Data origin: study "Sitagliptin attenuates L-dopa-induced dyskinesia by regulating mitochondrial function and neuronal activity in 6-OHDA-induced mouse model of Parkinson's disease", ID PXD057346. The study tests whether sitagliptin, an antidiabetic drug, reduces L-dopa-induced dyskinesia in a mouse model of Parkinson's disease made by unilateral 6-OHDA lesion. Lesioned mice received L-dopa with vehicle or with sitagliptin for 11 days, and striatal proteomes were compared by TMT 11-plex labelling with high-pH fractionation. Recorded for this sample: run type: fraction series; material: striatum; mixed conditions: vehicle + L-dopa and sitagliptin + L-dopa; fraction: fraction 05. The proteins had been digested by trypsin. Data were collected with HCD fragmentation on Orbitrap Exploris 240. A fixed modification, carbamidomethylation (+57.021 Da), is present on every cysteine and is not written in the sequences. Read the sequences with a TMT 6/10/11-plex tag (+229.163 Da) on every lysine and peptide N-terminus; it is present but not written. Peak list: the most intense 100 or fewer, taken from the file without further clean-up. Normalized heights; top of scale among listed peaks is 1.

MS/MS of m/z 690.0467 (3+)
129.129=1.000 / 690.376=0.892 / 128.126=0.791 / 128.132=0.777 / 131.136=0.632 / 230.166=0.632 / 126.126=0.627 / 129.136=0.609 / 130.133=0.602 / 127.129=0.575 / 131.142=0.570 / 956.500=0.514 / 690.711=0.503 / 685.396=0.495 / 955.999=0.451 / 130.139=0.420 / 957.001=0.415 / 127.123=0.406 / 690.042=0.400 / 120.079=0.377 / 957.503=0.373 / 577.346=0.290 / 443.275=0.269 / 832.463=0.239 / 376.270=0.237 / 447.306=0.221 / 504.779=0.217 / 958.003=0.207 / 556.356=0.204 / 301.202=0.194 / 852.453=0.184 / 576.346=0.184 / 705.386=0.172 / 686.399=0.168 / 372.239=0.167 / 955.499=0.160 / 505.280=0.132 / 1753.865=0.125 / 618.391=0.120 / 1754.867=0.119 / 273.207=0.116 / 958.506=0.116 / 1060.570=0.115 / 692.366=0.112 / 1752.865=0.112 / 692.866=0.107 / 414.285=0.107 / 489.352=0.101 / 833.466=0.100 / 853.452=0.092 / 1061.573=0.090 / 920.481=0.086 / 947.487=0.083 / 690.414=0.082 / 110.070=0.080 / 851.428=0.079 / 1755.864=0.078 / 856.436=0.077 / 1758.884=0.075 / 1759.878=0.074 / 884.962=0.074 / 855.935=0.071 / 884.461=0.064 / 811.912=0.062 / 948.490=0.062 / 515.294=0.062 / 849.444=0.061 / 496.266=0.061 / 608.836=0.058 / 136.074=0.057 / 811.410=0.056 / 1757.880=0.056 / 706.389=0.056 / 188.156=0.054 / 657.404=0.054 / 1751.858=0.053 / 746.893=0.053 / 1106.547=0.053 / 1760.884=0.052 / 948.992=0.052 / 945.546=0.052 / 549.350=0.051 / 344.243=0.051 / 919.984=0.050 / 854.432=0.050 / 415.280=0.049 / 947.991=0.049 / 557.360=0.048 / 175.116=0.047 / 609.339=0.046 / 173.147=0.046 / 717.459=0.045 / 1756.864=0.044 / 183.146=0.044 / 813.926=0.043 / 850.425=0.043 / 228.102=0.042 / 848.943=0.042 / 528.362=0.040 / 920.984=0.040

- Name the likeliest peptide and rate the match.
  AAALEFLN(+0.98)RFEEAK
Probability correct: 0.99

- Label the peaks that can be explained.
  120.079 [imm F], 126.126 [reporter], 127.123 [reporter], 127.129 [reporter], 128.126 [reporter], 128.132 [reporter], 129.129 [reporter], 129.136 [reporter], 130.133 [reporter], 130.139 [reporter], 131.136 [reporter], 131.142 [reporter], 230.166 [cleaved tag], 273.207 [a1], 301.202 [b1], 344.243 [a2], 372.239 [b2], 376.270 [y1], 415.280 [a3], 443.275 [b3], 447.306 [y2], 496.266 [y6-NH3++], 504.779 [y6++], 505.280 [y6++ isotope], 528.362 [a4], 556.356 [b4], 557.360 [b4 isotope], 576.346 [y3], 608.836 [b9++], 609.339 [b9++ isotope], 657.404 [a5], 685.396 [b5], 686.399 [b5 isotope], 690.042 [parent+++], 690.376 [parent+++ isotope], 690.711 [parent+++ 2nd isotope], 692.366 [y9++], 692.866 [y9++ isotope], 705.386 [y4], 706.389 [y4 isotope], 746.893 [b11++], 811.410 [b12++], 811.912 [b12++ isotope], 832.463 [b6], 833.466 [b6 isotope], 848.943 [y12++], 849.444 [y12++ isotope], 852.453 [y5], 853.452 [y5 isotope], 884.461 [y13++], 884.962 [y13++ isotope], 945.546 [b7], 1060.570 [b8], 1061.573 [b8 isotope], 1106.547 [y7-NH3]

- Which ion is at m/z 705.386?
  Ion y4 is the peak at m/z 705.386: the last 4 residues (EEAK), charge 1+.

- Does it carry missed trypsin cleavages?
  After R9; 1 in total.